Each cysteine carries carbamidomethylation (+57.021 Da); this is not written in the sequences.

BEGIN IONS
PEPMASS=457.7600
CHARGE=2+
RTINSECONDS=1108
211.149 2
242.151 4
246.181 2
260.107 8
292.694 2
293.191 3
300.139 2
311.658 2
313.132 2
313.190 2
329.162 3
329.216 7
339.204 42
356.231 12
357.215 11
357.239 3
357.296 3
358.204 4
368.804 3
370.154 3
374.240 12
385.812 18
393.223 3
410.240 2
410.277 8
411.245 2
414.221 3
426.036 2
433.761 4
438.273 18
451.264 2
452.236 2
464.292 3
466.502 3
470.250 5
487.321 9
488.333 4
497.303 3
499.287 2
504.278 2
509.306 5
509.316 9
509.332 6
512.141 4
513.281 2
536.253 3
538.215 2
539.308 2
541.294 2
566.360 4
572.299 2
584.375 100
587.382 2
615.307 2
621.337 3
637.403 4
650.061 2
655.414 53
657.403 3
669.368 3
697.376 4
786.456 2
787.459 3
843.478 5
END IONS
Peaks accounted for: y2 +VK at 246.181, y3 +Q at 374.240, y4 +L at 487.321, y5 +P at 584.375, y5(2+) at 292.694, y6 +A at 655.414, y7 +M at 786.456, y8 +G at 843.478, b3 +AGM at 260.107, y3-18 at 356.231, y3-17 at 357.215, b4-18 at 313.132, LQ internal at 242.151, MAP internal at 300.139, PLQ internal at 339.204, APLQ internal at 410.240, PLQV internal at 438.273
Best match: AGMAPLQVK
P(correct): 0.99
Close rivals: none in contention
Modifications: none
Molecular formula: C40H71N11O11S
Residues the ladder does not order: V8-K9

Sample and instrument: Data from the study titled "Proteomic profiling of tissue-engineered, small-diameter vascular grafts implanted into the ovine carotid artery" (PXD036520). The sample originates from Ovis aries. Digested with trypsin. MS used: timsTOF Pro.